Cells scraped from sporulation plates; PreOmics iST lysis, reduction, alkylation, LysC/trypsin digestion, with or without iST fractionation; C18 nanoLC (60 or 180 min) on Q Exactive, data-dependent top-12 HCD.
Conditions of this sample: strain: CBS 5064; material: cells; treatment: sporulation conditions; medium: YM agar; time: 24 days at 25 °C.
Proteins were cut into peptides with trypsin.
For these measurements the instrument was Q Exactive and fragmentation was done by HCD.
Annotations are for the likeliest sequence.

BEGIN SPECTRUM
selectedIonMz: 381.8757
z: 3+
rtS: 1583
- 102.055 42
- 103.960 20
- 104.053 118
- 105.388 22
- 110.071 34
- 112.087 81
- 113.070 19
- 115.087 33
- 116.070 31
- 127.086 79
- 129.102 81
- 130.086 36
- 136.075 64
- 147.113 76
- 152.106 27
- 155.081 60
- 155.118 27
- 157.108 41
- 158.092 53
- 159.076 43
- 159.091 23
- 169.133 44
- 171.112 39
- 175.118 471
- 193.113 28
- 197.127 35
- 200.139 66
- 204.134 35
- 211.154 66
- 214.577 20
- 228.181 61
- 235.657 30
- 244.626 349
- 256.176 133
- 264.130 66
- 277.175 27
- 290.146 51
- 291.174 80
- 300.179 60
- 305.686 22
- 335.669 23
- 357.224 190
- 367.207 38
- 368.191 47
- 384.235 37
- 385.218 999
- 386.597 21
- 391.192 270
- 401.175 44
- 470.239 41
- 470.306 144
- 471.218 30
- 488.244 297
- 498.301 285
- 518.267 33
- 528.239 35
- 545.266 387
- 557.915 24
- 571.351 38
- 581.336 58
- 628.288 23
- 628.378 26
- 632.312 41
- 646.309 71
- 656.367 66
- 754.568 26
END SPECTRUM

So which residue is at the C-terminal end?
Residue: arginine (R).

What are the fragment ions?
y1 +R (175.118), y2 +D (290.146), y3 +T (391.192), y4 +P (488.244), y4++ (244.626), y5 +G (545.266), y6 +T (646.309), b2 +RV (256.176), b3 +E (385.218), b3++ (193.113), b4 +I (498.301), b5++ +T (300.179), b6 +G (656.367), y1-H2O (157.108), y1-NH3 (158.092), y4-H2O (470.239), y4-NH3 (471.218), y5-NH3 (528.239), y5-H2O++ (264.130), b3-H2O (367.207), b3-NH3 (368.191), b5-H2O (581.336), b5-H2O++ (291.174), a2 (228.181), a3 (357.224), a4 (470.306), a6 (628.378), int. GP-CO (127.086), int. GP (155.081), int. TG (159.076), immonium E (102.055), immonium R-NH3 (112.087)

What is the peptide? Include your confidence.
- RVEITGPTDR 0.99

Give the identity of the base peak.
m/z 385.218 = b3; the first 3 residues (RVE), charge 1+.

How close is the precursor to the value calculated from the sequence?
Taking 381.8754 as the calculated m/z, the error equals +0.8 ppm.